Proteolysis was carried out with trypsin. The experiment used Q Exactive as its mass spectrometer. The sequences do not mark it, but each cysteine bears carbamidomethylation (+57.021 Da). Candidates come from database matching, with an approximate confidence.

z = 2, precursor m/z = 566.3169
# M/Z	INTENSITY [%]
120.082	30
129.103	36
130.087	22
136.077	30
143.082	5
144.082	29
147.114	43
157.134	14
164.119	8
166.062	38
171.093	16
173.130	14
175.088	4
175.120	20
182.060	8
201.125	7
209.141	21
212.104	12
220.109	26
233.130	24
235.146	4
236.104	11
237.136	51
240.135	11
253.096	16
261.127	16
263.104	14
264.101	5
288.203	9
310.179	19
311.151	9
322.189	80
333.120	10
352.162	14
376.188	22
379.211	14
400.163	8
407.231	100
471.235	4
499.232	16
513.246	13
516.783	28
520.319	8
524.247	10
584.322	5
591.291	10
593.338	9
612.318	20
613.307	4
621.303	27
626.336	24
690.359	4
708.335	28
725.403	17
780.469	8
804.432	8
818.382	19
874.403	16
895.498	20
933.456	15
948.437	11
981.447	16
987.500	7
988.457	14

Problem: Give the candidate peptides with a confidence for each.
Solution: VHDFIIPYK [99%]

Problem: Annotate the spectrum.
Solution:
ion	m/z
Imm-F	120.082
y1-H2O	129.103
y1-NH3	130.087
Imm-Y	136.077
y1	147.114
a2	209.141
b2	237.136
y2	310.179
b3	352.162
int. DFI	376.188
int. HDF	400.163
y3	407.231
a4	471.235
b4	499.232
int. HDFI	513.246
y8^2+	516.783
y4	520.319
a5	584.322
b5	612.318
b6	725.403
y6	780.469
y7	895.498

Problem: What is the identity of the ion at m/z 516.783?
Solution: At m/z 516.783: y8^2+, corresponding to the last 8 residues (HDFIIPYK), charge 2+.

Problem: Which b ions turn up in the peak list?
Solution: b2, b3, b4, b5 and b6.